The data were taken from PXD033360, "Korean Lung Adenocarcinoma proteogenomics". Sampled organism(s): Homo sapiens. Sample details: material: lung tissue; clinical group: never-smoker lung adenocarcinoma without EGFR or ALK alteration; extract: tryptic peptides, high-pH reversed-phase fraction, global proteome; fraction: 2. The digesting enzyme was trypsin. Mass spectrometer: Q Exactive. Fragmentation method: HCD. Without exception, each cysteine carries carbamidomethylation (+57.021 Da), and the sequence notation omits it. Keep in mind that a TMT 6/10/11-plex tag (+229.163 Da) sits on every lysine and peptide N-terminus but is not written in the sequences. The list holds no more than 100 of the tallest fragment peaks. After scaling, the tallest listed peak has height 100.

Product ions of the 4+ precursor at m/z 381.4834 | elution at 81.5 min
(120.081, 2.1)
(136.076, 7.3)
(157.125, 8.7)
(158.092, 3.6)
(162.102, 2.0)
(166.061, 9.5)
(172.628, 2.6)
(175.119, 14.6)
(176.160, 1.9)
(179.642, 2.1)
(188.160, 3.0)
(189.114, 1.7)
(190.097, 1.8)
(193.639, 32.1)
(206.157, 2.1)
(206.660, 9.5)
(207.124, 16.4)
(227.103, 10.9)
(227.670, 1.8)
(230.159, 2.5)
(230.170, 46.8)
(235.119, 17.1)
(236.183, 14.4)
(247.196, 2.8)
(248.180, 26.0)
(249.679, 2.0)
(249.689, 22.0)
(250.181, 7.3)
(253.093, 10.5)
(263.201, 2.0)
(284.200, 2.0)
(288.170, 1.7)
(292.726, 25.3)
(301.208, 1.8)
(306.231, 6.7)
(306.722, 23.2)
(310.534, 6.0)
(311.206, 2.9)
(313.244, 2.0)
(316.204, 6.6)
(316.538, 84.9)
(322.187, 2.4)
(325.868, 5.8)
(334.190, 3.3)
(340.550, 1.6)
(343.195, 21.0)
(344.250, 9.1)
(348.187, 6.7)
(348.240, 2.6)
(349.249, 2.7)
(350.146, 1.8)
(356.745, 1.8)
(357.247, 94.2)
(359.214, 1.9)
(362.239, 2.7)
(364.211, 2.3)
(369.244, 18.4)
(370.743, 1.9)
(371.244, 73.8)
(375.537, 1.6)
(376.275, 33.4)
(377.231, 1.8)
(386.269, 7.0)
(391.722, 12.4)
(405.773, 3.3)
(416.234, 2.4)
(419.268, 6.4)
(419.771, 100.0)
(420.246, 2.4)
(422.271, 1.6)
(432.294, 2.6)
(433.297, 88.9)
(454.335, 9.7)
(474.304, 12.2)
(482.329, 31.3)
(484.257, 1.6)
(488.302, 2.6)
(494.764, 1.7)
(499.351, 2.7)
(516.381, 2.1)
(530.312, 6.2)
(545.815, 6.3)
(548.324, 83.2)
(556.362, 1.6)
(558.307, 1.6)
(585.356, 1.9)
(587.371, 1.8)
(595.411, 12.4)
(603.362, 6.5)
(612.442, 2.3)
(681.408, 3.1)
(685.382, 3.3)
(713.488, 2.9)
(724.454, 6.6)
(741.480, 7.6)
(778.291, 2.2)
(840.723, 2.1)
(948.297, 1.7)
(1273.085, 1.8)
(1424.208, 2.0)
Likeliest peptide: RILEPHN(+0.98)GK [0.99]
Mods: deamidation on N7 | Formula: C62[13C]8H117N17[15N]2O18 | Theoretical neutral mass: 1521.9033 Da | Explained intensity: 57% | Bond coverage: 8 of 8 | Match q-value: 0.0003 | Protein's organism: Homo sapiens | Residues whose order the peaks leave open: none
Peak assignments:
y1 376.275
y2 433.297
y3 548.324
y4 685.382
y4²⁺ 343.195
y5²⁺ 391.722
b1 386.269
b1²⁺ 193.639
b2 499.351
b2²⁺ 250.181
b3 612.442
b3²⁺ 306.722
b4 741.480
b4²⁺ 371.244
b5²⁺ 419.771
b6²⁺ 488.302
b6³⁺ 325.868
b7²⁺ 545.815
b7³⁺ 364.211
y3-H2O 530.312
b2-NH3 482.329
b3-NH3 595.411
b4-NH3 724.454
b4-H2O²⁺ 362.239
a4 713.488
precursor-NH3⁴⁺ 377.231
int(PH-CO) 207.124
int(EP) 227.103
int(PH) 235.119
int(HN(+0.98)) 253.093
int(PHN(+0.98)) 350.146
intact tag 230.170